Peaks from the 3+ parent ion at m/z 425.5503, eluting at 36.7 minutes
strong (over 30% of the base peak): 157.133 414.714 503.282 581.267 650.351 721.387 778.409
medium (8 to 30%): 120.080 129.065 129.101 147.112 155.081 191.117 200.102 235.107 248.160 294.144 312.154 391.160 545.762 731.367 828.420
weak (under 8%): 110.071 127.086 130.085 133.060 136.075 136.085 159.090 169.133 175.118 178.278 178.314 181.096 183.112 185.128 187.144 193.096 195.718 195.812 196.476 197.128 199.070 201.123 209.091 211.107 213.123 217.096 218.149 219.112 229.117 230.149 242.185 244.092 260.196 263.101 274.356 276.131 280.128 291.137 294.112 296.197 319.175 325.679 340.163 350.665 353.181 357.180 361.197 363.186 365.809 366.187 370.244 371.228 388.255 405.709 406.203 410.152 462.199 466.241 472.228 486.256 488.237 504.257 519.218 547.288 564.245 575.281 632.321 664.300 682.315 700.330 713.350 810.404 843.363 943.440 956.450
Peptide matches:
1) AIFDPPRDDTK (prob. 99%)
Formula: C56H87N15O19; Precursor error: -0.9 ppm; Share of listed intensity explained: 43%; Bond coverage: 7 of 10; Cleavage: one end was not made by the enzyme
Peak labels: 147.112 [y1] | 248.160 [y2] | 363.186 [y3] | 731.367 [y6] | 366.187 [y6++] | 828.420 [y7] | 414.714 [y7++] | 943.440 [y8] | 472.228 [y8++] | 545.762 [y9++] | 185.128 [b2] | 129.101 [y1-H2O] | 130.085 [y1-NH3] | 230.149 [y2-H2O] | 713.350 [y6-H2O] | 357.180 [y6-H2O++] | 810.404 [y7-H2O] | 405.709 [y7-H2O++] | 406.203 [y7-NH3++] | 157.133 [a2] | 466.241 [internal DPPR] | 581.267 [internal PPRDD] | 682.315 [internal PPRDDT] | 120.080 [F immonium]

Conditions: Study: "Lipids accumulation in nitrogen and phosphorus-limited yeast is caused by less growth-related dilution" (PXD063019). The study's record names Yarrowia lipolytica and Rhodotorula toruloides. The sample: strain: IFO0880; material: cells; method: label-free data-dependent acquisition, Orbitrap Fusion Lumos. Protease used: trypsin. Fragmentation used: HCD.